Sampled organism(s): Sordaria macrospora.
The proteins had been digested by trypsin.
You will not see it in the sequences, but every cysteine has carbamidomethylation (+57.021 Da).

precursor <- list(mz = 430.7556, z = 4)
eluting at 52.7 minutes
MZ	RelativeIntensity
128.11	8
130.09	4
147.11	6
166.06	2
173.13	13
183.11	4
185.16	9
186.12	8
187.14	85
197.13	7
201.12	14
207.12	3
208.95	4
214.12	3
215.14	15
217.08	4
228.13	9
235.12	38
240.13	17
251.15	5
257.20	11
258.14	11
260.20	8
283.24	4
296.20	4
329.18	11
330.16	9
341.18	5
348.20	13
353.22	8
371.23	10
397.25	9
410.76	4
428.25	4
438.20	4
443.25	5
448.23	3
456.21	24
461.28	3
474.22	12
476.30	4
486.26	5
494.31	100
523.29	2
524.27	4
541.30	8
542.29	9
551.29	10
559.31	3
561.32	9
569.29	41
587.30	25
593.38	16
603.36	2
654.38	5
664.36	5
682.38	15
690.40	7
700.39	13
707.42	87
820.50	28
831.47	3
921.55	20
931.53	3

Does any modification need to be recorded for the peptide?
No modifications to list.

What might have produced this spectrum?
- EKTDILVTINVPHIK - 99%

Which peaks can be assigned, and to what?
130.09 y1-NH3; 147.11 y1; 173.13 int. VT-CO; 183.11 int. VT-H2O; 186.12 int. NV-CO; 187.14 int. TI-CO; 197.13 int. VP; 201.12 int. VT; 207.12 int. PH-CO; 214.12 int. NV; 215.14 int. TI; 217.08 int. TD; 228.13 int. IN; 235.12 int. PH; 240.13 b2-H2O; 251.15 int. HI; 258.14 b2; 260.20 y2; 329.18 int. TIN; 330.16 int. TDI; 341.18 b3-H2O; 348.20 int. PHI; 397.25 y3; 410.76 y7²⁺; 428.25 int. VTIN; 443.25 int. TDIL; 448.23 int. NVPH; 456.21 b4-H2O; 461.28 y8²⁺; 474.22 b4; 476.30 y4-H2O; 494.31 y4; 559.31 a5; 569.29 b5-H2O; 587.30 b5; 593.38 y5; 682.38 b6-H2O; 690.40 y6-NH3; 700.39 b6; 707.42 y6; 820.50 y7; 921.55 y8

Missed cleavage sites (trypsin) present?
1 skipped, after K2.

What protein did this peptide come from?
Ran guanine nucleotide release factor (SMACR_05916, A0A8S8ZTW3), residues 142 to 156.

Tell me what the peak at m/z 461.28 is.
The signal at m/z 461.28 is annotated y8²⁺: the last 8 residues (TINVPHIK), charge 2+.

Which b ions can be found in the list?
b2, b4, b5 and b6.